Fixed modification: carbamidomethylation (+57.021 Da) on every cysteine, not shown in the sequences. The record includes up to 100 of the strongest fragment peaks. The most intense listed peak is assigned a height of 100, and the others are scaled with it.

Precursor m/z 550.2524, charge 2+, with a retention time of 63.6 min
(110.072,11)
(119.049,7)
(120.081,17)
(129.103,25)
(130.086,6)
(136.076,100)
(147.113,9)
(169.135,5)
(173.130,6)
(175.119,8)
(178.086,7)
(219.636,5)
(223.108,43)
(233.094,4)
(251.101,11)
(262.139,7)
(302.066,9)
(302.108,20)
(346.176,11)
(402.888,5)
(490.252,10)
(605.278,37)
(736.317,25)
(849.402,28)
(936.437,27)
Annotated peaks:
- 147.11: y1+ +K
- 262.14: y2+ +D
- 490.25: y4+ +DL
- 605.28: y5+ +N[Deamidated]
- 736.32: y6+ +M
- 849.40: y7+ +L
- 936.44: y8+ +S
- 251.10: b2+ +YS
- 129.10: y1-H2O+
- 130.09: y1-NH3+
- 233.09: b2-H2O+
- 346.18: b3-H2O+
- 223.11: a2+
- 136.08: imm(Y)
Candidates:
#1 YSLMN[Deamidated]DLDK (0.98)
Calculated monoisotopic mass: 1098.4903 Da
Precursor mass error: -0.1 ppm
Cleavages seen: 7 of 8
Residues the ladder does not order: D6-L7

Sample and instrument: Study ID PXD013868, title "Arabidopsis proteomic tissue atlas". Sample source (organism): Arabidopsis thaliana. The sample: strain: Columbia-0; genotype: wild type. The enzyme used for digestion was trypsin. Acquired on Q Exactive HF with HCD.